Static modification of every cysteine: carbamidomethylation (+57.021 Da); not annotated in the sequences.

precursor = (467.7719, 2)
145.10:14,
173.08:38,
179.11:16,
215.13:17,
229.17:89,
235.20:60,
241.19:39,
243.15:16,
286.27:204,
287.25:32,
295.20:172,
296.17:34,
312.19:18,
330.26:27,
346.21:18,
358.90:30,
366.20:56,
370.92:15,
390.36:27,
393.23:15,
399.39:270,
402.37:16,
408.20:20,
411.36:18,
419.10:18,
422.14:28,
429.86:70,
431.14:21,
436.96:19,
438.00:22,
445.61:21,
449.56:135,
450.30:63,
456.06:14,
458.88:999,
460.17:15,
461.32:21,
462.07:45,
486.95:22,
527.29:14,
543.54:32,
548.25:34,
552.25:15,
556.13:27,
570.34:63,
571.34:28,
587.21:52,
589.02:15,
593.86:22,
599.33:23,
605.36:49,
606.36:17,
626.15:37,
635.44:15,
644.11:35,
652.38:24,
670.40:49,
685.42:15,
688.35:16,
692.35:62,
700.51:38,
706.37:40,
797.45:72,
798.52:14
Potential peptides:
  HPELKTPL	near certain, 99%
Modified residues: none; Elemental formula: C43H71N11O12; Theoretical neutral mass: 933.5284 Da; Mass error: +0.9 ppm; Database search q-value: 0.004
Matched peaks: y2 at 229.17, b2 at 235.20, y5 2+ at 286.27, y3 at 330.26, y7 2+ at 399.39, precursor-H2O 2+ at 458.88, b5 at 605.36, b5 13C at 606.36, y6 at 700.51, b6 at 706.37, y7 at 797.45, y7 13C at 798.52

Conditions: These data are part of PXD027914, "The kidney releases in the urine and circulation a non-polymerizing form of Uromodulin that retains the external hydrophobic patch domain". Species of origin: Homo sapiens. Immunoprecipitation with anti-THP+EHP antibody; urea denaturation, TCEP reduction, chloroacetamide alkylation, PNGase F deglycosylation, trypsin/LysC or chymotrypsin digestion, C18 cleanup; Orbitrap Fusion Lumos (CID or EThcD) or Exploris 480 with FAIMS. Experimental condition: method: Orbitrap Fusion Lumos, chymotrypsin digest, CID. Digestion: chymotrypsin. The data were collected using CID fragmentation. MS2 resolution: low (0.5 m/z tolerance).